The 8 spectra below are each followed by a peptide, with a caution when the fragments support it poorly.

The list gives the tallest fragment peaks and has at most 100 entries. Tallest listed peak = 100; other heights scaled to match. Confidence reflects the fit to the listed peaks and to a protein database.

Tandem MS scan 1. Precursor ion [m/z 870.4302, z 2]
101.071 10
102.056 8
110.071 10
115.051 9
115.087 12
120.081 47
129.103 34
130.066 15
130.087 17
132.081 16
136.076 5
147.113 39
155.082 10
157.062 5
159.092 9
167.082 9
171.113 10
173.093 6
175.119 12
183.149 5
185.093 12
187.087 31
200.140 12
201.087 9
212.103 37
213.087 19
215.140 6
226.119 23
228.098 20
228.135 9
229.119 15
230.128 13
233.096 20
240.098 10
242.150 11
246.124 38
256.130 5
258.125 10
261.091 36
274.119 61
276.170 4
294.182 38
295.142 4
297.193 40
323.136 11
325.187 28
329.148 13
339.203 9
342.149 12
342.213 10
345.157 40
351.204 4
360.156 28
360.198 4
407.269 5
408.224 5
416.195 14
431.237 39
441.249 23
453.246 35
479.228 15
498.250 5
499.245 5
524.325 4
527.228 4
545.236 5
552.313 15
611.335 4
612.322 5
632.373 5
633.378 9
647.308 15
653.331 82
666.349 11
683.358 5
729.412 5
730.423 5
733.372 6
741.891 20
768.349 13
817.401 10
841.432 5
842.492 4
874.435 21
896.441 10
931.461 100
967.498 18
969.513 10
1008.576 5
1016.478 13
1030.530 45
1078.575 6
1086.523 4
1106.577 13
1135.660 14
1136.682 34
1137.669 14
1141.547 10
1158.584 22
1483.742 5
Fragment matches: 147.113 is y1 +K; 294.182 is y2 +F; 441.249 is y3 +F; 653.331 is y5 +PD; 768.349 is y6 +D; 967.498 is y8 +AK; 733.372 is y13(2+); 274.119 is b2 +SW; 345.157 is b3 +A; 416.195 is b4 +A; 545.236 is b5 +E; 1086.523 is b10; 129.103 is y1-H2O; 130.087 is y1-NH3; 276.170 is y2-H2O; 817.401 is y14-H2O(2+); 527.228 is b5-H2O; 246.124 is a2; 329.148 is internal AEQ; 360.156 is internal PDF; 101.071 is immonium Q; 102.056 is immonium E; 120.081 is immonium F; 159.092 is immonium W
Assignment: SWAAEQVAKDPDFFK isolated at M+1, confident
Modified residues: none
Formula: C81H115N19O24
Source protein: Carbonic anhydrase (NCU08133, Q7S4J8)
Precursor neutral mass: 1738.846 Da (M+1 peak)

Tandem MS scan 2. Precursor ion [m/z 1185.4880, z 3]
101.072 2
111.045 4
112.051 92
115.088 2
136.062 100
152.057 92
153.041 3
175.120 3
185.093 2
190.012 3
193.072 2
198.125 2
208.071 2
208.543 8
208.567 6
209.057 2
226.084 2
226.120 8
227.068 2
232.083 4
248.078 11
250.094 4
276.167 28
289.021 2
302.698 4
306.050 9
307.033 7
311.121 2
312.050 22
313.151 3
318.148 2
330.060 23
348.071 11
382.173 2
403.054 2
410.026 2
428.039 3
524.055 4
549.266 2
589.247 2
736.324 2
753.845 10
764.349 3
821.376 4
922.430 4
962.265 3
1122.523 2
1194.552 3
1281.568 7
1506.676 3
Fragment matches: 175.120 is y1 +R; 276.167 is y2 +T; 549.266 is y5 +SAD; 764.349 is y7 +SQ; 821.376 is y8 +G; 922.430 is y9 +T; 1194.552 is y12 +SAN; 1281.568 is y13 +S; 1506.676 is y15 +PQ; 753.845 is y15(2+); 589.247 is y12-NH3(2+); 101.072 is immonium Q
Assignment: SSTDSEAGAGSEKES(ph)PSEETPQSSANTGSQSADTR isolated at M+2, unlikely; alternatively S(ph)STDSEAGAGSEKESPSEETPQSSANTGSQSADTR isolated at M+2, unlikely; alternatively SSTDS(ph)EAGAGSEKESPSEETPQSSANTGSQSADTR isolated at M+2, unlikely; alternatively SSTDSEAGAGSEKESPSEET(ph)PQSSANTGSQSADTR isolated at M+2, unlikely
Too few site-determining ions to place the modification firmly.
Precursor neutral mass: 3553.442 Da (M+2 peak)

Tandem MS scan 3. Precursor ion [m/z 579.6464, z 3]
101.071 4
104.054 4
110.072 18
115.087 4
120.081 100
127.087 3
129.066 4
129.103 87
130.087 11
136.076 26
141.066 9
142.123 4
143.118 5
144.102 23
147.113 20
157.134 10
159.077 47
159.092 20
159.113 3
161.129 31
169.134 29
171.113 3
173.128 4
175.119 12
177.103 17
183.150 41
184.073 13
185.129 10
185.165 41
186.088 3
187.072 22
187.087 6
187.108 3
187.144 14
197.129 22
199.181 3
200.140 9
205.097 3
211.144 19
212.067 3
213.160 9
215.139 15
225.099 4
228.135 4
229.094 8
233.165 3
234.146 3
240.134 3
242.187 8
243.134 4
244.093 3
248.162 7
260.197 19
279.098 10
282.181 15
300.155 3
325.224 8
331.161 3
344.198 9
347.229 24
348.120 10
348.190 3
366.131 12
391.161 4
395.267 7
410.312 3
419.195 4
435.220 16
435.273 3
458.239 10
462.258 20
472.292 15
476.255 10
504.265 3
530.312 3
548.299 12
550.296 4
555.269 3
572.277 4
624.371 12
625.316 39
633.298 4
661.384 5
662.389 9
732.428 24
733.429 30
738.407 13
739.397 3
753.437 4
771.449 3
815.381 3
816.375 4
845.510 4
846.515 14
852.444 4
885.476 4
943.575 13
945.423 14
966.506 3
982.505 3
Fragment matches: none
Assignment: unidentified
Precursor neutral mass: 1735.917 Da

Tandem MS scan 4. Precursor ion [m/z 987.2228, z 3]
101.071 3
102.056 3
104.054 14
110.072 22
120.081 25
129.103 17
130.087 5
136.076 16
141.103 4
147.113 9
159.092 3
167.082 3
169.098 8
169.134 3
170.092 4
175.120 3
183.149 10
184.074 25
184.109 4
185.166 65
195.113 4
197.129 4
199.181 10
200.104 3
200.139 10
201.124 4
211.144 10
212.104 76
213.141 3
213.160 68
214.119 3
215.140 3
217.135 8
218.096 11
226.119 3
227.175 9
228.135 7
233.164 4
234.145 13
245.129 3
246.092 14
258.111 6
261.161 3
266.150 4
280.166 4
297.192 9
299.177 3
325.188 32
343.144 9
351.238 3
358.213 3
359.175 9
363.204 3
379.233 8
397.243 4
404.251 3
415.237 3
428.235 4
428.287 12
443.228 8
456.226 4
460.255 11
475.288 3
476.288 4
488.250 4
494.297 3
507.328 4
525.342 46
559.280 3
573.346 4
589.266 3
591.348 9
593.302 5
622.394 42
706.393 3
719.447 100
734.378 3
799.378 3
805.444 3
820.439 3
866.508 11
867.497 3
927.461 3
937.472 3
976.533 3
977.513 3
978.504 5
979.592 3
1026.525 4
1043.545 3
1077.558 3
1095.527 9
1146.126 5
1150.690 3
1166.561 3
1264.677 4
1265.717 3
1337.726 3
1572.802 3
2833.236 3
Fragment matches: 147.113 is y1 +K; 428.287 is y4 +PAL; 525.342 is y5 +P; 622.394 is y6 +P; 719.447 is y7 +P; 866.508 is y8 +F; 979.592 is y9 +L; 1146.126 is y22(2+); 213.160 is b2 +VI; 129.103 is y1-H2O; 130.087 is y1-NH3; 185.166 is a2; 141.103 is internal PA-CO; 169.098 is internal PA; 184.109 is internal PN-CO; 195.113 is internal PP; 199.181 is internal II-CO; 200.139 is internal NI-CO; 212.104 is internal PN; 217.135 is internal FP-CO; 227.175 is internal II; 228.135 is internal NI; 233.164 is internal LF-CO; 245.129 is internal FP; 261.161 is internal LF; 266.150 is internal PPA; 325.188 is internal PNI; 343.144 is internal MPN; 358.213 is internal LFP; 363.204 is internal PPPA; 379.233 is internal PPAL; 456.226 is internal IMPN; 460.255 is internal PPPPA; 476.288 is internal PPPAL; 488.250 is internal PNIY; 104.054 is immonium M; 110.072 is immonium H; 120.081 is immonium F; 136.076 is immonium Y
Assignment: VIMPNIYASN(deam)GIIHAVDGILFPPPPALK isolated at M+1, likely; alternatively VIMPNIYASNGIIHAVDGILFPPPPALK isolated at M+2, unlikely
The extra dalton could be deamidation or an isotope peak.
Source protein: FAS1 domain-containing protein (NCU00695, Q7SHV9)
Precursor neutral mass: 2958.647 Da (M+1 peak)

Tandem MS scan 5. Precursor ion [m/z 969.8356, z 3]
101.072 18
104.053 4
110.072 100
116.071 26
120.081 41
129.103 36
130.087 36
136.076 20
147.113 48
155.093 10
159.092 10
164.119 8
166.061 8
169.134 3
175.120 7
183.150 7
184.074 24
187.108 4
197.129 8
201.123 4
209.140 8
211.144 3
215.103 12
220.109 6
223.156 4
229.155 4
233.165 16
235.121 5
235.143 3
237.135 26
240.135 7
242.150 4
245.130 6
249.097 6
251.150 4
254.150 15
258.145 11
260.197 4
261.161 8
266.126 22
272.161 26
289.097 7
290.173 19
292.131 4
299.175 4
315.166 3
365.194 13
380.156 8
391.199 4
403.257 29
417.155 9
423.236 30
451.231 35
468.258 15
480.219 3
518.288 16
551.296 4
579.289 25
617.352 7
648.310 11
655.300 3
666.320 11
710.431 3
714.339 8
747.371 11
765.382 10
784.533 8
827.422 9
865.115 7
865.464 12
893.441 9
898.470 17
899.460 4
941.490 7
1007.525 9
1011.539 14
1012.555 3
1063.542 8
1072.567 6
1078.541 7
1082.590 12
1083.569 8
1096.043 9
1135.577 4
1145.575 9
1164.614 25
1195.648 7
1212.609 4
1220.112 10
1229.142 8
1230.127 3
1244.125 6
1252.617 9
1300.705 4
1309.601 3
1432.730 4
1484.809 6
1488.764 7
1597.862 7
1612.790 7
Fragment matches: none
Assignment: unassigned
Precursor neutral mass: 2906.485 Da

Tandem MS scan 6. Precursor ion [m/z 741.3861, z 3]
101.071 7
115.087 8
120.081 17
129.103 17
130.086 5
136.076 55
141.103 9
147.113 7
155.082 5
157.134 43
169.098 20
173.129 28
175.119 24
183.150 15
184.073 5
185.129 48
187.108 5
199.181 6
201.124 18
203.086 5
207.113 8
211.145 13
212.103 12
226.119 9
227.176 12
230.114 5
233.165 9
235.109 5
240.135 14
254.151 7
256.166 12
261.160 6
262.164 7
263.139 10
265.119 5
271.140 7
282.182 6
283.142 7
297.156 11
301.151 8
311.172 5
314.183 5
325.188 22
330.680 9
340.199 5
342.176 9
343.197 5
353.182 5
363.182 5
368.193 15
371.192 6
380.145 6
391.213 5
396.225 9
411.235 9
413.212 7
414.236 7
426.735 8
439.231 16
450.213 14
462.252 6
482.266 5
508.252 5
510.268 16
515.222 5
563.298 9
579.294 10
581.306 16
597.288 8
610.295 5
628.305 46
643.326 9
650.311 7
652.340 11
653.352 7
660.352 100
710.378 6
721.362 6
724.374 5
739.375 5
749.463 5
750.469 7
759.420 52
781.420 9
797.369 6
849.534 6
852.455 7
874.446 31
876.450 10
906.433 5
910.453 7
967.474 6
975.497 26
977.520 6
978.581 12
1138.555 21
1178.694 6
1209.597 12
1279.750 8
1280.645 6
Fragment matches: 175.119 is y1 +R; 363.182 is y3 +GM; 450.213 is y4 +S; 563.298 is y5 +I; 660.352 is y6 +P; 330.680 is y6(2+); 759.420 is y7 +V; 874.446 is y8 +D; 975.497 is y9 +T; 1138.555 is y10 +Y; 1209.597 is y11 +A; 1280.645 is y12 +A; 185.129 is b2 +AL; 256.166 is b3 +A; 343.197 is b4 +S; 414.236 is b5 +A; 643.326 is y6-NH3; 325.188 is b4-H2O; 396.225 is b5-H2O; 157.134 is a2; 173.129 is internal IS-CO; 183.150 is internal PI-CO; 201.124 is internal IS; 207.113 is internal AY-CO; 211.145 is internal PI; 212.103 is internal ASA-H2O; 230.114 is internal ASA; 235.109 is internal AY; 265.119 is internal YT; 271.140 is internal AAGA; 380.145 is internal YTD; 136.076 is immonium Y
Assignment: ALASAP(ox)AAGAAAAAYTDVPISGMR isolated at M+3, probable
Modified residues: oxidation on P6
Formula: C95H155N27O32S
Source protein: Dihydrolipoyllysine-residue acetyltransferase component of pyruvate dehydrogenase complex, mitochondrial (mrp-3, P20285)
Precursor neutral mass: 2221.136 Da (M+3 peak)

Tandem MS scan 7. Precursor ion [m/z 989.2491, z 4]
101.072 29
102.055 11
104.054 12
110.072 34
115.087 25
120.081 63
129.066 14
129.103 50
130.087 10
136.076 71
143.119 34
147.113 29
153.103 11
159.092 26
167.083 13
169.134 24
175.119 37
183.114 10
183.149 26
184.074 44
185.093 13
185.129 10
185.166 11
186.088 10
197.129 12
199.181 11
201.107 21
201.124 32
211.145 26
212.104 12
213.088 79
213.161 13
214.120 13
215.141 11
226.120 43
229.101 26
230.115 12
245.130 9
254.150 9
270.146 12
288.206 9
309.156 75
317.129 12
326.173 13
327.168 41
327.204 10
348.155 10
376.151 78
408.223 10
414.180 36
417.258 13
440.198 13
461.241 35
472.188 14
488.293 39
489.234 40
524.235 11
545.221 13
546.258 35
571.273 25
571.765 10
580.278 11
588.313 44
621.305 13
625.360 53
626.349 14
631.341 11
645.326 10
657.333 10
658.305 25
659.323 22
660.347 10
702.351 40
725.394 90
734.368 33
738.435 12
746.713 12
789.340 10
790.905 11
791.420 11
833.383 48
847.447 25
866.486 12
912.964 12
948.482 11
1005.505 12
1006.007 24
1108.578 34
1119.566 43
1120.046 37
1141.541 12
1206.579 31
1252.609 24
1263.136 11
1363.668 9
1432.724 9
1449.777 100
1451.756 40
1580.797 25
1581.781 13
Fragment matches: 175.119 is y1 +R; 417.258 is y3 +NK; 488.293 is y4 +A; 625.360 is y5 +H; 738.435 is y6 +I; 866.486 is y7 +Q; 1108.578 is y9 +NQ; 1449.777 is y12 +PML; 725.394 is y12(2+); 1580.797 is y13 +M; 790.905 is y13(2+); 847.447 is y14(2+) +L; 912.964 is y15(2+) +M; 1005.505 is y17(2+) +GQ; 1119.566 is y19(2+) +PM; 746.713 is y19(3+); 1206.579 is y21(2+) +SS; 1263.136 is y22(2+) +L; 546.258 is b5; 1432.724 is y12-NH3; 153.103 is b2-H2O; 143.119 is a2; 309.156 is internal PQT-H2O; 317.129 is internal MGQ; 326.173 is internal IPD; 327.168 is internal PQT; 327.204 is internal IVN; 376.151 is internal PDY; 414.180 is internal PMGQ; 489.234 is internal IPDY; 545.221 is internal PMGQM; 626.349 is internal PQTVLS; 658.305 is internal PMGQML; 101.072 is immonium Q; 104.054 is immonium M; 110.072 is immonium H; 136.076 is immonium Y; 1006.007 is y17(2+) 13C
Assignment: GIPDYIVNMPQTVLSSPMGQMLMPMLNQQIHANKR isolated at M+1, likely; alternatively GIPDYIVN(deam)MPQTVLSSPMGQMLMPMLNQQIHANKR, unlikely
The extra dalton could be deamidation or an isotope peak.
Source protein: Thioredoxin (NCU03714, Q1K7Y6)
Precursor neutral mass: 3952.967 Da (M+1 peak)

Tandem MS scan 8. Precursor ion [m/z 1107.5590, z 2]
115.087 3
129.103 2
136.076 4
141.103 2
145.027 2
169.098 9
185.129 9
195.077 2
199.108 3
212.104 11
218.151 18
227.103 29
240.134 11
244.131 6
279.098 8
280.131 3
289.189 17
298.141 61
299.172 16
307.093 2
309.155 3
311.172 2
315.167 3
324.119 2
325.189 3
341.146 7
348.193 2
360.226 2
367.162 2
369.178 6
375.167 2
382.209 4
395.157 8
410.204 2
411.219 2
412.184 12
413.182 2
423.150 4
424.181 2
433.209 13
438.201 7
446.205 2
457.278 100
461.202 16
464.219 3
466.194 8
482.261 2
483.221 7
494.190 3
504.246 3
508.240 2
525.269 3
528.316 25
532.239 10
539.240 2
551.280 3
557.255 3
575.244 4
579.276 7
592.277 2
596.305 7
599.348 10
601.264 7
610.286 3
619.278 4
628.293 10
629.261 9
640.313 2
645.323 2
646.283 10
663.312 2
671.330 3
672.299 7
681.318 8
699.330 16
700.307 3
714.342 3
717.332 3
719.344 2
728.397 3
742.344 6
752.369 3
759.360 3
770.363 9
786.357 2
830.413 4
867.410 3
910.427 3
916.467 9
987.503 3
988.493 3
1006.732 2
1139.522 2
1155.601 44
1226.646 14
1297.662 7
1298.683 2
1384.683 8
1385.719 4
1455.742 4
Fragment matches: none
Assignment: no peptide assigned
Precursor neutral mass: 2213.103 Da

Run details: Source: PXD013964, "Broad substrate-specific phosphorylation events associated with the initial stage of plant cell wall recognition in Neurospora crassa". Sample species: Neurospora crassa. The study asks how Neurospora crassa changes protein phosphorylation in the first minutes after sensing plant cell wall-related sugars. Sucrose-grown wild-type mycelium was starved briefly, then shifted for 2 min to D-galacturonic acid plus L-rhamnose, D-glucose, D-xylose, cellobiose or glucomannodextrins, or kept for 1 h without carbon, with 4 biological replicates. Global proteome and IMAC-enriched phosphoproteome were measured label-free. The proteins underwent trypsin digestion. Recorded on Q Exactive.